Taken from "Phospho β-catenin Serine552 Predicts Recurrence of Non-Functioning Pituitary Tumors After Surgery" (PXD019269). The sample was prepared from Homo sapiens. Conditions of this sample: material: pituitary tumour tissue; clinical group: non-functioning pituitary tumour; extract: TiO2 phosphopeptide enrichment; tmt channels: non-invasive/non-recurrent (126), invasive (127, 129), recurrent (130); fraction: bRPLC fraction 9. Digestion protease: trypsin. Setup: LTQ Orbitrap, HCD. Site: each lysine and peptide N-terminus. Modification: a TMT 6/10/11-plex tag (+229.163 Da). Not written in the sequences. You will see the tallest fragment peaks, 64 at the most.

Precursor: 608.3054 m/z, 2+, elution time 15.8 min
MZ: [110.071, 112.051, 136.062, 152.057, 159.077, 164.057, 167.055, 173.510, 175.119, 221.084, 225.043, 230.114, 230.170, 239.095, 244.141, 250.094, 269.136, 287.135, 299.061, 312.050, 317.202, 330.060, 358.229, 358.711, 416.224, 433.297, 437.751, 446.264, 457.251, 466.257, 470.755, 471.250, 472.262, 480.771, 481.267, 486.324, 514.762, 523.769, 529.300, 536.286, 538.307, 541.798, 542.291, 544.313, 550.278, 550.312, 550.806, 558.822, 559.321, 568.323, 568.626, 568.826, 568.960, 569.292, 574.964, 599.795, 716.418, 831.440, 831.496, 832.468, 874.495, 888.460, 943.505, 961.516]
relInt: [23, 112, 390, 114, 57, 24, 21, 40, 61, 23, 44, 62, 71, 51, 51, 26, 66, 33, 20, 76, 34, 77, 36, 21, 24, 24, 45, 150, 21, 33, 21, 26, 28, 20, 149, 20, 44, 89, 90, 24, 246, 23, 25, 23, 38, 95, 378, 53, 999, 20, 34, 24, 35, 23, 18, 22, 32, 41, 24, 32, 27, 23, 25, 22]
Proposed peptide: SVSSQRS[+79.9663]R (0.90)
Mass error: -0.7 ppm
Cleavages seen: 3 of 7
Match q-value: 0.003
Protein match: Bcl-2-associated transcription factor 1 (BCLAF1, Q9NYF8)
Position in protein: 119-126
Species: Homo sapiens
Neutral mass: 1214.596 Da
Order taken from the database: V2-R6
Peak annotations: 175.12 -> y1; 230.17 -> intact tag; 244.14 -> y2-98; 317.20 -> b1; 437.75 -> b6(2+); 472.26 -> b7-98(2+); 559.32 -> p-98(2+); 599.80 -> p-17(2+); 874.50 -> b6; 943.51 -> b7-98